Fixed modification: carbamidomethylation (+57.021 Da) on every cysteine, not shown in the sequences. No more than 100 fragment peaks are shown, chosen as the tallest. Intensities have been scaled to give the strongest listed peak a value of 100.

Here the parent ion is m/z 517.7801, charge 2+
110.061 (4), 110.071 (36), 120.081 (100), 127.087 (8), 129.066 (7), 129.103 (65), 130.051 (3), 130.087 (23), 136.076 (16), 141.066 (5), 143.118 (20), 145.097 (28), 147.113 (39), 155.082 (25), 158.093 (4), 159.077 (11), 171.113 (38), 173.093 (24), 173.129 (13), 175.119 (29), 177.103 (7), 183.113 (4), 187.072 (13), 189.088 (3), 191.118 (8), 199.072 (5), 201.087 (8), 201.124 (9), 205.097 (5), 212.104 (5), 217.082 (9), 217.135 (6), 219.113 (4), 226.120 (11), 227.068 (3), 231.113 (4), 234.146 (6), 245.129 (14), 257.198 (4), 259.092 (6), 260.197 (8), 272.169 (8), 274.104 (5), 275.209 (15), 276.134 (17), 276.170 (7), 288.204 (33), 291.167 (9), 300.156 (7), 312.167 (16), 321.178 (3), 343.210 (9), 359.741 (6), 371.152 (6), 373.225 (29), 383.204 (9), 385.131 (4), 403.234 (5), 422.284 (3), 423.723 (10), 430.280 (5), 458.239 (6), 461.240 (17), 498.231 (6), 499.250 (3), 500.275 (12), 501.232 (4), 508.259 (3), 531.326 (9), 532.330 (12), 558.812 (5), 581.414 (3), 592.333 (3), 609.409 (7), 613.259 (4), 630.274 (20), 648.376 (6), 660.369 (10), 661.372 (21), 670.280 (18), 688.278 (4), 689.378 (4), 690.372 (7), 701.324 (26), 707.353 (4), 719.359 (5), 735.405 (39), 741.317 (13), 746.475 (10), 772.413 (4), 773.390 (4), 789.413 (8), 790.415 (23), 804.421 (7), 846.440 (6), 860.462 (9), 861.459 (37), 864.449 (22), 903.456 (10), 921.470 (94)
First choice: LGESEPFKK (prob. 0.99)
PTMs: none; Calculated mass: 1033.5444 Da; Precursor error: +1.2 ppm; Share of listed intensity explained: 41%; Backbone bonds with an ion: 6 of 8; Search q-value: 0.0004; From protein: Glucose-methanol-choline oxidoreductase N-terminal domain-containing protein (A0A8R1WIU0); Residues: 598-606; Measured neutral mass: 1033.546 Da
Annotation: 120.08 immonium F; 921.47 y(8)+; 129.10 y(1)-H2O+; 147.11 y(1)+; 735.41 y(6)+; 171.11 b(2)+; 373.23 internal PFK; 130.09 y(1)-NH3+; 864.45 y(7)+; 143.12 a(2)+; 461.24 y(8)++; 275.21 y(2)+; 903.46 y(8)-H2O+; 423.72 y(7)-H2O++; 300.16 b(3)+; 648.38 y(5)+; 846.44 y(7)-H2O+; 274.10 internal GES; 257.20 y(2)-H2O+

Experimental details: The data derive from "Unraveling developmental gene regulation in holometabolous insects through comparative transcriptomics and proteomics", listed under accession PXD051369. Species: Bombyx mori. Experimental condition: material: whole animal; time: pupa, day 3 post-pupation; stage: pupa. The digest was prepared with trypsin. Instrument = Orbitrap Exploris 480; fragmentation = HCD.